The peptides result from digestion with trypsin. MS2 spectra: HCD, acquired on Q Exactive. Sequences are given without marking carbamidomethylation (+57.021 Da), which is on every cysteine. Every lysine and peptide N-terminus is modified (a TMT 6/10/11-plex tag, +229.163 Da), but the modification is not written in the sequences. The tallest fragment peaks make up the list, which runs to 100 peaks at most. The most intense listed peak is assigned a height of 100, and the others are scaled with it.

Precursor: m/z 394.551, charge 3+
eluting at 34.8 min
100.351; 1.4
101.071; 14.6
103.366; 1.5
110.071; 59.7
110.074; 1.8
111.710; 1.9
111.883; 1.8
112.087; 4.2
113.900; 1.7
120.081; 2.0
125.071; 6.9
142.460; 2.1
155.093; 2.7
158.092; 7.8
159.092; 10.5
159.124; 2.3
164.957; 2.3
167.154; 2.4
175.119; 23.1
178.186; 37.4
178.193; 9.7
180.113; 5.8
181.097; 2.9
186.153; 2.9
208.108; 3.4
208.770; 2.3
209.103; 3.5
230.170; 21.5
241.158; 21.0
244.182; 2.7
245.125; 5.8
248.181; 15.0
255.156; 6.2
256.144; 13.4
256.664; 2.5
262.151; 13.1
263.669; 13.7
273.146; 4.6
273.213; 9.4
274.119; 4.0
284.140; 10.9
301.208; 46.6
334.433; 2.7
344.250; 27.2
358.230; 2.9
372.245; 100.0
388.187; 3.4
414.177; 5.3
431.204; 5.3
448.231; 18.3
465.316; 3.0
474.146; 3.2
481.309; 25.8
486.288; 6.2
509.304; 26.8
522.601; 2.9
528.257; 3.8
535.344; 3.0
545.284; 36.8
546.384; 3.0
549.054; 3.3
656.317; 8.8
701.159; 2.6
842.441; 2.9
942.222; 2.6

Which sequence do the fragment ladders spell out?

The uncharged mass of the precursor at m/z 394.551 (3+) is 1180.631 Da.

y ladder (C-terminus first), start = water + proton (19.018):
y1 175.119: +156.101 = R
y2 262.151: +87.032 = S
y3 448.231: +186.080 = W
y4 545.284: +97.053 = P
Remainder from the last y ion to MH+: 636.35 = a stretch of undetermined residues

Reading the b ions from the N-terminus, with a proton (1.007) as the start:
b1 301.208: +300.201 = A with the terminal +229.16
b2 372.245: +71.037 = A
b3 509.304: +137.059 = H

b 509.304 plus y 545.284 differs from the neutral mass plus two protons by 128.06 = Q

Matched to AAHQPWSR, 1180.630 Da calc.

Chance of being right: 99%
Ion assignments: 101.071 is imm Q; 110.071 is imm H; 112.087 is imm R-17; 158.092 is y1-17; 159.092 is imm W; 175.119 is y1; 209.103 is int(AH); 230.170 is intact tag; 245.125 is y2-17; 255.156 is b3^2; 256.144 is int(PW-28); 262.151 is y2; 273.146 is y4^2; 273.213 is a1; 274.119 is int(WS); 284.140 is int(PW); 301.208 is b1; 344.250 is a2; 372.245 is b2; 431.204 is y3-17; 448.231 is y3; 481.309 is a3; 509.304 is b3; 528.257 is y4-17; 545.284 is y4; 656.317 is y5-17